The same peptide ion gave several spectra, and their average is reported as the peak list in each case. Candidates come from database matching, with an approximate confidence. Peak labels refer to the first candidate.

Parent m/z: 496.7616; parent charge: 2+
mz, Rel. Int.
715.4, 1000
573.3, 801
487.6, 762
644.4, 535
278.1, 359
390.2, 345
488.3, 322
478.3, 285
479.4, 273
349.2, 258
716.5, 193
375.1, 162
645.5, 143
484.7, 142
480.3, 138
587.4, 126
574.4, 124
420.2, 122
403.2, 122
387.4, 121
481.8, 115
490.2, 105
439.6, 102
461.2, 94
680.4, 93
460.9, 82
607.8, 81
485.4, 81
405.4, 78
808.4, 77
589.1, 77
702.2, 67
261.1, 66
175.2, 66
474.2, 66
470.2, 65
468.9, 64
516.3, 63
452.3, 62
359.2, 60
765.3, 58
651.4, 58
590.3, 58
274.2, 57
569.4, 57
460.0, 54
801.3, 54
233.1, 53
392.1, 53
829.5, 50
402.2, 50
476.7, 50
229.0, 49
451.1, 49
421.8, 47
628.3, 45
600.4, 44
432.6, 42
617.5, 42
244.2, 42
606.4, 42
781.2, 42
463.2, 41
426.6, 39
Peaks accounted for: y1+ +R = 175.2, y2+ +V = 274.2, y3+ +L = 387.4, y4+ +E = 516.3, y5+ +G = 573.3, y6+ +A = 644.4, y7+ +A = 715.4, y8+ +N = 829.5, b2+ +YN = 278.1, b3+ +A = 349.2, b4+ +A = 420.2, b6+ +GE = 606.4, b2-NH3+ = 261.1, b4-H2O+ = 402.2, b4-NH3+ = 403.2, b8-NH3+ = 801.3, prec-H2O++ = 487.6, y5+ 13C = 574.4, y6+ 13C = 645.5, y7+ 13C = 716.5
Sequence: YNAAGELVR
P(correct): 99%
Other possibilities: none
Mods: none; Formula: C43H69N13O14; Calculated monoisotopic mass: 991.5087 Da; Backbone bonds with an ion: 8 of 8; Source protein: Nucleolar GTP-binding protein 2 (nog2, O14236); Location: 51-59

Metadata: The sample material stems from Schizosaccharomyces pombe. Fragmentation method: CID. Expect fragment mass errors of up to 0.5 m/z.